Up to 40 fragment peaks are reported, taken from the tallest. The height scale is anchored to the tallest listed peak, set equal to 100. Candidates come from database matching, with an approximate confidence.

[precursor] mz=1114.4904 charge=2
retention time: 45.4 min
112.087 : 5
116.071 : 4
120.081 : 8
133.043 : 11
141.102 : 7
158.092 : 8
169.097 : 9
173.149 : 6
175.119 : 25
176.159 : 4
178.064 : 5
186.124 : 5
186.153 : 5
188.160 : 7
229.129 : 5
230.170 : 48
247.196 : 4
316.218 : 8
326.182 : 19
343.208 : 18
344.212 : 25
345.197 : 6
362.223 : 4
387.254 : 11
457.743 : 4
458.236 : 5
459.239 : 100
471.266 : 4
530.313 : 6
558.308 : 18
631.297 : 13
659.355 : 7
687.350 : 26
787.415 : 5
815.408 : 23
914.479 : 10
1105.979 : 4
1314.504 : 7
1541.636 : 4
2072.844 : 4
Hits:
* (tmt)-NN(deam)VEQVC(cam)C(cam)SFEC(cam)QPAR	0.75
* (tmt)-N(deam)NVEQVC(cam)C(cam)SFEC(cam)QPAR	0.25
The peaks do not settle the modification site.
Source protein: Collagen alpha-1(VI) chain (COL6A1, P12109) | Position in protein: 241-256 | Protein's organism: Homo sapiens
Labelled peaks, taking the likeliest candidate: 112.087 = imm R-NH3 | 120.081 = imm F | 133.043 = imm C(cam) | 141.102 = internal PA-CO | 158.092 = y1-NH3 | 169.097 = internal PA | 175.119 = y1 | 229.129 = y2-NH3 | 230.170 = whole tag | 316.218 = a1 | 326.182 = y3-NH3 | 343.208 = y3 | 344.212 = b1 | 459.239 = b2 | 471.266 = y4 | 530.313 = a3 | 558.308 = b3 | 631.297 = y5 | 659.355 = a4 | 687.350 = b4 | 787.415 = a5 | 815.408 = b5 | 914.479 = b6 | 1105.979 = p-NH3++ | 1314.504 = y10 | 1541.636 = y12

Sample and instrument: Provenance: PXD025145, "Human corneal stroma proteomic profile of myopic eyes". The analysed material came from Homo sapiens. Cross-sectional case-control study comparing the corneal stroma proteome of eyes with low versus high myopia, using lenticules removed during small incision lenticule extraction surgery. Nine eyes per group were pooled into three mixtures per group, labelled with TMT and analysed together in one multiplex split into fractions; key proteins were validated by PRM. Cleavage enzyme: trypsin. Fragment spectra were generated by HCD and measured on Q Exactive.